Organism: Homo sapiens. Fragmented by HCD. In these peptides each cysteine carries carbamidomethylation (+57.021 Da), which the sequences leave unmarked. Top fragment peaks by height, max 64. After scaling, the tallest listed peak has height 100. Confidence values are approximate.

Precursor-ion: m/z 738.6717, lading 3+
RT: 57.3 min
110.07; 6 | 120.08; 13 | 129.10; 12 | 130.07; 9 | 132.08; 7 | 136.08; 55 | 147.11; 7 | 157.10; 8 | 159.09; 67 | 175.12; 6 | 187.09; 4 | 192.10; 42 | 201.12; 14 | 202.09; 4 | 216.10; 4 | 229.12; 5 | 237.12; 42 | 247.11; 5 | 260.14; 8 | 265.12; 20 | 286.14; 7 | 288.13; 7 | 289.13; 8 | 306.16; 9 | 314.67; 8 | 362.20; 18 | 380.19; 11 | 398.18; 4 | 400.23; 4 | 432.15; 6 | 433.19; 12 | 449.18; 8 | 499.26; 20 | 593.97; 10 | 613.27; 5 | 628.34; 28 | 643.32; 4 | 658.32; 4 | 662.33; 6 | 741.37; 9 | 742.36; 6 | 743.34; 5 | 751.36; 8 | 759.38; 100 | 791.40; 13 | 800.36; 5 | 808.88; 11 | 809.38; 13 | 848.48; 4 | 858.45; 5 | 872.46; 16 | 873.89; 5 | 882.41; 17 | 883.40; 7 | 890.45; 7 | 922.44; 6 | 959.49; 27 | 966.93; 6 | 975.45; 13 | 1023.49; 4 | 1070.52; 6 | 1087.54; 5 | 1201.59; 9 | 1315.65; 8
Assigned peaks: H immonium (110.07); F immonium (120.08); y1-H2O+ (129.10); Y immonium (136.08); y1+ (147.11); W immonium (159.09); internal-SL (201.12); internal-QS (216.10); a2+ (237.12); b2-H2O+ (247.11); internal-TW-CO (260.14); b2+ (265.12); internal-TW (288.13); y3+ (362.20); y6++ (380.19); internal-PYH (398.18); b3-H2O+ (433.19); internal-WFD (449.18); y4+ (499.26); internal-PYHSQ (613.27); y11++ (658.32); y5+ (662.33); y6-H2O+ (741.37); y6-NH3+ (742.36); y12++ (751.36); y6+ (759.38); y13-NH3++ (800.36); y13++ (808.88); y13++ iso1 (809.38); y7+ (872.46); y14-NH3++ (873.89); y14++ (882.41); y8+ (959.49); y15-NH3++ (966.93); y15++ (975.45); y9-NH3+ (1070.52); y10+ (1201.59)
Candidate: YTWFDWNNQSLPYHSQK, 0.99
Modifications: none
Molecular formula: C104H136N26O29
Matched intensity: 72%
Taxon: Homo sapiens